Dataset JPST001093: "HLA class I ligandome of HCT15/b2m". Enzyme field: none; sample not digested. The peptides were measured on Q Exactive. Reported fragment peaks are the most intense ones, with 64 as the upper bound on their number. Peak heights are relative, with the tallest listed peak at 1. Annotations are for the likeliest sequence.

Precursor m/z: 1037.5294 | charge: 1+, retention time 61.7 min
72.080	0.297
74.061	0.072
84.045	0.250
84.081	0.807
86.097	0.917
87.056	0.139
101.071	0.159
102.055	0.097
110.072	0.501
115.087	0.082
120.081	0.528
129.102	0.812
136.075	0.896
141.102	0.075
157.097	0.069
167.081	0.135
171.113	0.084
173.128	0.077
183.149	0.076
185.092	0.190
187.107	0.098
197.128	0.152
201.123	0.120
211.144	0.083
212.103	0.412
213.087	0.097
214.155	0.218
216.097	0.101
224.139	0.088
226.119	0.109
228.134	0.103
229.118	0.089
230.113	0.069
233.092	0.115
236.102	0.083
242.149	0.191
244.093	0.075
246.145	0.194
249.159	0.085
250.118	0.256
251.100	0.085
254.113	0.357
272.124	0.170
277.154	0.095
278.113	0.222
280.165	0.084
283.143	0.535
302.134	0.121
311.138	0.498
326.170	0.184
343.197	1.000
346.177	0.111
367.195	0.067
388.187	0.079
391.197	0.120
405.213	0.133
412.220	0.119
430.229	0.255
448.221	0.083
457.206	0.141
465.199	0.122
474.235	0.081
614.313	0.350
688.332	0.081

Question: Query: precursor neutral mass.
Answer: First m/z − 1.00728, then × 1: 1036.522 Da.

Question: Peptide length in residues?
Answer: It has 9 residues.

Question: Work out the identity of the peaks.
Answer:
y_3 343.197
Imm-L/I 86.097
Imm-Y 136.075
a_2 283.143
Imm-F 120.081
b_2 311.138
internal PSS-H2O 254.113
y_6 614.313
y_4 430.229
y_2 246.145
internal PSS 272.124
Imm-N 87.056
y_4-H2O 412.220
y_2-H2O 228.134

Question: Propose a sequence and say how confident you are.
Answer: FYLPSSPNL (99%)

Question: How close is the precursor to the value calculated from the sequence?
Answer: The mass error is -0.8 ppm, as the calculated m/z is 1037.5302.

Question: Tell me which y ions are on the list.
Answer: y2, y3, y4 and y6.

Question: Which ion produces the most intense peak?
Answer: The ion y_3 gives the peak at m/z 343.197; it corresponds to the last 3 residues (PNL), charge 1+.

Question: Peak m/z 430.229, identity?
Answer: The peak at m/z 430.229 is y_4: the last 4 residues (SPNL), charge 1+.